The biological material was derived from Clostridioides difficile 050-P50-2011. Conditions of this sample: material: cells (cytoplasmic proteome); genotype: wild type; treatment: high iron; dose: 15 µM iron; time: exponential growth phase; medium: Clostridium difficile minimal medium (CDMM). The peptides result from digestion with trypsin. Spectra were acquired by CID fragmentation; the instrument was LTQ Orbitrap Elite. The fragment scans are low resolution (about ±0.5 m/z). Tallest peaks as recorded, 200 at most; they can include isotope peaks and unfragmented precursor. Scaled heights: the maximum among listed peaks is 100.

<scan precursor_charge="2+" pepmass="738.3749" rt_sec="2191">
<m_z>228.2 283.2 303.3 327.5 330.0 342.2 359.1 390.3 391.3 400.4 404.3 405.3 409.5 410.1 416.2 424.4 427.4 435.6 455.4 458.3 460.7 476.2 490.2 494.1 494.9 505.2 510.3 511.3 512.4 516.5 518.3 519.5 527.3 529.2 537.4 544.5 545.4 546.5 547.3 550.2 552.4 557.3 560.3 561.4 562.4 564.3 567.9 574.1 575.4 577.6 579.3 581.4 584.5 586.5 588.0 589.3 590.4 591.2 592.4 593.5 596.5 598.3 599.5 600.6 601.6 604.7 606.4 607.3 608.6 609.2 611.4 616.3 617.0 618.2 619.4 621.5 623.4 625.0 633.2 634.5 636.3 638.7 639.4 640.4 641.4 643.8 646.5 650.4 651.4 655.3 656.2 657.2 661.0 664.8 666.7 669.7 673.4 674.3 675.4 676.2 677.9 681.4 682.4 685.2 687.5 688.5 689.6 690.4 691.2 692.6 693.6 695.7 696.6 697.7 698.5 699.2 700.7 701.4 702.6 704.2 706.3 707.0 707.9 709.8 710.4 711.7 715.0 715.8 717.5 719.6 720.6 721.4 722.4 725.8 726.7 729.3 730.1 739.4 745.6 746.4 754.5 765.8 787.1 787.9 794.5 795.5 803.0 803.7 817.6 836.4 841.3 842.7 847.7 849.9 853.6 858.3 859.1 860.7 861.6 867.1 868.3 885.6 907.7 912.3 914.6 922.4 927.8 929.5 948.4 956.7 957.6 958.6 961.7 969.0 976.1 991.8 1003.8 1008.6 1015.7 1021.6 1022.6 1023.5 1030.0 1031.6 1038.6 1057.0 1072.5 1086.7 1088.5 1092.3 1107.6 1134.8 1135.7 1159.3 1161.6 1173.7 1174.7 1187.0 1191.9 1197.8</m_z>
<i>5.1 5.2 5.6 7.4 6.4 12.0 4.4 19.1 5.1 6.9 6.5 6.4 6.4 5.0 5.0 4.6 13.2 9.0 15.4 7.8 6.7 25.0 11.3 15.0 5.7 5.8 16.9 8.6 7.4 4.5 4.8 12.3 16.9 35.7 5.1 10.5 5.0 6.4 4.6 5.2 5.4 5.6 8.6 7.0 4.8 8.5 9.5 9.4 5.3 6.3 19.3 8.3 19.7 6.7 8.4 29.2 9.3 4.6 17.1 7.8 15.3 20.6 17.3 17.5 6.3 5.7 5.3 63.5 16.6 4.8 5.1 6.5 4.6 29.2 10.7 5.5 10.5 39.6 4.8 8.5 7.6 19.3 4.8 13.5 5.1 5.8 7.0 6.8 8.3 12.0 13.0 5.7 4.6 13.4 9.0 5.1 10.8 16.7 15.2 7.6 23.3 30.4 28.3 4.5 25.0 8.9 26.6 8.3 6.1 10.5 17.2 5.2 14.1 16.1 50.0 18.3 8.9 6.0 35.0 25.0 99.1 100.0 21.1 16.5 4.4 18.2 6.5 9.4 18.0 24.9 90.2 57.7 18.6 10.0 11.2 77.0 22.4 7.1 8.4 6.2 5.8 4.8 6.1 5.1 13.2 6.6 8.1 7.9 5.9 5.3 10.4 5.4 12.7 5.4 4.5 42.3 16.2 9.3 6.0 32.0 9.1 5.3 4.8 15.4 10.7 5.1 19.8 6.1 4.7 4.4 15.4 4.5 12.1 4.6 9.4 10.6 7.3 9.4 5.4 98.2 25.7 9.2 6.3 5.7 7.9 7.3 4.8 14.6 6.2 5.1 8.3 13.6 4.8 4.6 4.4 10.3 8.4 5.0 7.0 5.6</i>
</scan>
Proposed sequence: LNNIYIM[+15.9949]AHSGAR [secure, 99%]
Modified residues: oxidation on M7
Chemical formula: C63H102N20O19S
Calculated monoisotopic mass: 1474.7351 Da
Precursor mass error: +0.1 ppm
Bond coverage: 7 of 12
Assigned peaks:
342.2 → b3
390.3 → y4
391.3 → y4 iso1
527.3 → y5
567.9 → y10^2
598.3 → y6
618.2 → b5
619.4 → b5 iso1
625.0 → y11^2
729.3 → precursor-18^2
858.3 → y8
859.1 → y8 iso1
1021.6 → y9
1022.6 → y9 iso1